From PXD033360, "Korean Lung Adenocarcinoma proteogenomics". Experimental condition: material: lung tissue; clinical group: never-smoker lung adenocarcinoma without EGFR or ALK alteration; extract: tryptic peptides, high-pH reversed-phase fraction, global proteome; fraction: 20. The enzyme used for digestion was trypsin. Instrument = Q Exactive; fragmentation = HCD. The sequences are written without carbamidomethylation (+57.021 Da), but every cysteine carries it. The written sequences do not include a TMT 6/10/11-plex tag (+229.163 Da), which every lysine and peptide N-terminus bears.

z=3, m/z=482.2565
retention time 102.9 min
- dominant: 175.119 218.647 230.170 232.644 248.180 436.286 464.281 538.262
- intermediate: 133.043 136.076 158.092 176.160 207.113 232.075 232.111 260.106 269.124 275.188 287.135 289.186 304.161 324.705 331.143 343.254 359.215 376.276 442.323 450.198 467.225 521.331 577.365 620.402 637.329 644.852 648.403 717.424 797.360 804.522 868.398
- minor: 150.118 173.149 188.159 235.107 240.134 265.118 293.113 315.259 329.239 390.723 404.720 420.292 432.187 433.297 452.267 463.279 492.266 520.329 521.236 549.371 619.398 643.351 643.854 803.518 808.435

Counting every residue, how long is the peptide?
Length: 10 residues.

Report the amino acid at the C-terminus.
R = arginine.

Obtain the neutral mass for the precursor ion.
(m/z − 1.00728) × 3 = 1443.748 Da.

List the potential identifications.
PHLACVAYER
Certainty: very strong, 99%

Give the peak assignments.
464.281,b2
230.170,cleaved tag
436.286,a2
538.262,y4
232.644,b2++
175.119,y1
797.360,y6
289.186,b3++
868.398,y7
637.329,y5
136.076,imm Y
331.143,int. ACV
577.365,b3
648.403,b4
232.111,int. CV-CO
467.225,y3
324.705,b4++
450.198,y3-NH3
133.043,imm C(cam)
287.135,y2-NH3
207.113,int. AY-CO
232.075,int. AC
158.092,y1-NH3
304.161,y2
260.106,int. CV
404.720,b5++
235.107,int. AY
293.113,int. YE
521.236,y4-NH3
808.435,b5
549.371,a3
265.118,int. YE-CO

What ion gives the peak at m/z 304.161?
m/z 304.161 is identified as y2, representing the last 2 residues (ER), charge 1+.

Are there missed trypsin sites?
None.